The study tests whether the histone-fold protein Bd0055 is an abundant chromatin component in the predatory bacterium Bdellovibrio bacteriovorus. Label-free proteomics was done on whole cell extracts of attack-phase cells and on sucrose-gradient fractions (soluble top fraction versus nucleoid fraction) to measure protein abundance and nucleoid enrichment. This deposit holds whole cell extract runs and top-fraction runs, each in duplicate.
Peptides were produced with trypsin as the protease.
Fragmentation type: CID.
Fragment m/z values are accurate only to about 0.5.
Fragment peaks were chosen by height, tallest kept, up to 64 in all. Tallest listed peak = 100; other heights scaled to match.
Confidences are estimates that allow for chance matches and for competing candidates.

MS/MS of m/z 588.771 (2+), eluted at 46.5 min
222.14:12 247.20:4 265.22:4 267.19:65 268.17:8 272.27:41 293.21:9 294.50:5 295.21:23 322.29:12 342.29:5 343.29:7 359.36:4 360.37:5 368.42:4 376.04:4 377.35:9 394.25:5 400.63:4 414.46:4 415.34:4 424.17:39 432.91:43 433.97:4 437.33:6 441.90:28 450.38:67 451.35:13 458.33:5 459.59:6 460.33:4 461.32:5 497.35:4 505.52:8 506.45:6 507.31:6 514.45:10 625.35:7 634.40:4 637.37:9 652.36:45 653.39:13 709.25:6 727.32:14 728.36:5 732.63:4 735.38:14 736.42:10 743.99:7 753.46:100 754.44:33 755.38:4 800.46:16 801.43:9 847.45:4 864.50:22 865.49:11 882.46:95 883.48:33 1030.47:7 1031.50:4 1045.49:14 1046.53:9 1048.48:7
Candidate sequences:
1. MYETSDFRK (confidence 99%)
Modified residues: none
Formula: C51H77N13O17S
Theoretical neutral mass: 1175.5281 Da
Explained intensity: 72%
From protein: Elongation factor P (efp, Q6MKB4)
Observed mass: 1175.527 Da
Ions assigned: y6 753.46 | y7 882.46 | y3 450.38 | a2 267.19 | y5 652.36 | y7-18^2 432.91 | b3 424.17 | y7+i 883.48 | y6+i 754.44 | y7^2 441.90 | b2 295.21 | y7-18 864.50 | b6 727.32 | y6-18 735.38 | y8 1045.49 | y3+i 451.35 | y5+i 653.39 | y8-18^2 514.45 | y8+i 1046.53 | y6^2 377.35 | b8 1030.47 | b4-18 507.31 | b6-18 709.25 | b6+i 728.36 | y5-18 634.40 | b8+i 1031.50